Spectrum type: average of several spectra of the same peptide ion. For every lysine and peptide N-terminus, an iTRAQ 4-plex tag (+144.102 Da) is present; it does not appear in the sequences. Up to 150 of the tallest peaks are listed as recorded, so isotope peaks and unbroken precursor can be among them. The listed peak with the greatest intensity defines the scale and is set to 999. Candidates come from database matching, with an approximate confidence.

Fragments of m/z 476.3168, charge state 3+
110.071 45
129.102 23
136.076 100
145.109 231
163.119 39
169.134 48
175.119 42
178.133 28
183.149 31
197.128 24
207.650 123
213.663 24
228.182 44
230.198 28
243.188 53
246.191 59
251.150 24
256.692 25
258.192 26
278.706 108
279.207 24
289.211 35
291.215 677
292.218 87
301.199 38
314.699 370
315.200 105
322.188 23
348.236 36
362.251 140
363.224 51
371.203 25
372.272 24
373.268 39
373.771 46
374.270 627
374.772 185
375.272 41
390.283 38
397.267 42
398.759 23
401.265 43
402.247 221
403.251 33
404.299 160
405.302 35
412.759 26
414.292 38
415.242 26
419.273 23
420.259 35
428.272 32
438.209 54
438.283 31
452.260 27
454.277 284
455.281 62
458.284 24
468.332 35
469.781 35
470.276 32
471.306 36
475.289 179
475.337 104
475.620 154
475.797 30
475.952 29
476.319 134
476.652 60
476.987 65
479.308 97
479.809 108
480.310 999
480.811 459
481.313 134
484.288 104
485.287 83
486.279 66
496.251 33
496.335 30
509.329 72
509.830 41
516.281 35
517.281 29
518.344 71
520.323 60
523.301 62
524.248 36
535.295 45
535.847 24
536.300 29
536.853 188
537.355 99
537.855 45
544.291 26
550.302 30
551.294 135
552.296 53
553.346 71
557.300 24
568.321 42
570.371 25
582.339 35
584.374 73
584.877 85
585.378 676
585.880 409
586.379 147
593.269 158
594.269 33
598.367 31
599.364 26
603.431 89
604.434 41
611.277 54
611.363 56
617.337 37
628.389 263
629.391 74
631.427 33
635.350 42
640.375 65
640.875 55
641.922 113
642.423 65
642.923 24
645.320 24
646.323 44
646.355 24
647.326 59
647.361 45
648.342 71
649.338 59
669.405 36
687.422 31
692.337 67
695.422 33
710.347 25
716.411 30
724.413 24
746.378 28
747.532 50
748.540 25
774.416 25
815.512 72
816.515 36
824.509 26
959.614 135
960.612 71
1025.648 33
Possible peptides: {"IPLPDKLAK": "firm"}
Modified residues: only the fixed ones | Bonds covered: 6 of 8 | Order taken from the database: P4-D5, K6-L7
Peak annotations:
  480.310 y6²⁺
  291.215 y1
  585.378 y8²⁺
  374.270 y4²⁺
  480.811 y6²⁺ M+1
  585.880 y8²⁺ M+1
  145.109 cleaved tag
  536.853 y7²⁺
  374.772 y4²⁺ M+1
  586.379 y8²⁺ M+2
  362.251 y2
  959.614 y6
  476.319 precursor³⁺
  481.313 y6²⁺ M+2
  537.355 y7²⁺ M+1
  292.218 y1 M+1
  485.287 int(PDK)
  960.612 y6 M+1
  476.987 precursor³⁺ M+2
  476.652 precursor³⁺ M+1
  747.532 y4
  537.855 y7²⁺ M+2
  375.272 y4²⁺ M+2
  471.306 y6-H2O²⁺
  669.405 int(PDKLA)
  468.332 b3
  695.422 int(PLPDK)
  598.367 int(LPDK)
  230.198 a1
  258.192 b1
  748.540 y4 M+1

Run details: The sample was taken from Plasmodium falciparum. The fragments were produced by HCD.